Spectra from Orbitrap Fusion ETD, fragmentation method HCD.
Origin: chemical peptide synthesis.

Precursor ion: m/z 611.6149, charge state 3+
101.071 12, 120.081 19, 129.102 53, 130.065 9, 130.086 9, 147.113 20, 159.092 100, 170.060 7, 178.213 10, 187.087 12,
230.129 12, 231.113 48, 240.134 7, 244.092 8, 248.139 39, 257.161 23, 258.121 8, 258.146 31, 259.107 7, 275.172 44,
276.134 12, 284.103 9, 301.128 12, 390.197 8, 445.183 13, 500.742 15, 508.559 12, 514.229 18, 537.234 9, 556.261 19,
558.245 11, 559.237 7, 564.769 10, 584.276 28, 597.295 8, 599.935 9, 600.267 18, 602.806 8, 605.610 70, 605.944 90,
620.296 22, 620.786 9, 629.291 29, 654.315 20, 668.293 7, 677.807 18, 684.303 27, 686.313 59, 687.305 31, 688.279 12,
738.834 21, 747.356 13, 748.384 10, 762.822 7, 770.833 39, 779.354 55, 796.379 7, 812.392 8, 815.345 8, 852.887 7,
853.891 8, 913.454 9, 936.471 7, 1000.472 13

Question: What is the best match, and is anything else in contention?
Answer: QFWNEQSTKFM[+15.9949]DQK, secure, 99%

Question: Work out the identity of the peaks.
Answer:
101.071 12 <a1>, 120.081 19 <imm F>, 129.102 53 <y1-H2O>, 130.065 9 <unassigned>, 130.086 9 <y1-NH3>, 147.113 20 <y1>, 159.092 100 <imm W>, 170.060 7 <unassigned>, 178.213 10 <unassigned>, 187.087 12 <y3-NH3(2+)>,
230.129 12 <unassigned>, 231.113 48 <unassigned>, 240.134 7 <unassigned>, 244.092 8 <int. NE>, 248.139 39 <a2>, 257.161 23 <y2-H2O>, 258.121 8 <b2-H2O>, 258.146 31 <y2-NH3>, 259.107 7 <b2-NH3>, 275.172 44 <y2>,
276.134 12 <b2>, 284.103 9 <unassigned>, 301.128 12 <int. WN>, 390.197 8 <y3>, 445.183 13 <b3-NH3>, 500.742 15 <y8(2+)>, 508.559 12 <unassigned>, 514.229 18 <unassigned>, 537.234 9 <y4>, 556.261 19 <y9-NH3(2+)>,
558.245 11 <b4-H2O>, 559.237 7 <unassigned>, 564.769 10 <y9(2+)>, 584.276 28 <unassigned>, 597.295 8 <y10-CH4SO(2+)>, 599.935 9 <unassigned>, 600.267 18 <unassigned>, 602.806 8 <unassigned>, 605.610 70 <parent-H2O(3+)>, 605.944 90 <parent-NH3(3+)>,
620.296 22 <y5-CH4SO>, 620.786 9 <y10-NH3(2+)>, 629.291 29 <y10(2+)>, 654.315 20 <y11-CH4SO(2+)>, 668.293 7 <unassigned>, 677.807 18 <y11-NH3(2+)>, 684.303 27 <y5>, 686.313 59 <y11(2+)>, 687.305 31 <unassigned>, 688.279 12 <b5-NH3>,
738.834 21 <unassigned>, 747.356 13 <y12-CH4SO(2+)>, 748.384 10 <unassigned>, 762.822 7 <unassigned>, 770.833 39 <b12-H2O(2+)>, 779.354 55 <y12(2+)>, 796.379 7 <unassigned>, 812.392 8 <y6>, 815.345 8 <b6-H2O>, 852.887 7 <y13(2+)>,
853.891 8 <unassigned>, 913.454 9 <unassigned>, 936.471 7 <y8-CH4SO>, 1000.472 13 <y8>

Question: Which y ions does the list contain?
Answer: y1, y2, y3, y4, y5, y6, y8, y9, y10, y11, y12 and y13.

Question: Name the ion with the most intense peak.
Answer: m/z 159.092 corresponds to imm W, i.e. the immonium ion of tryptophan.

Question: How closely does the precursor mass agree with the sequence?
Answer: The theoretical m/z is 611.6139, which gives an error of +1.6 ppm.

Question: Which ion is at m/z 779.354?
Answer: m/z 779.354: y12(2+), the last 12 residues (WNEQSTKFMDQK), charge 2+.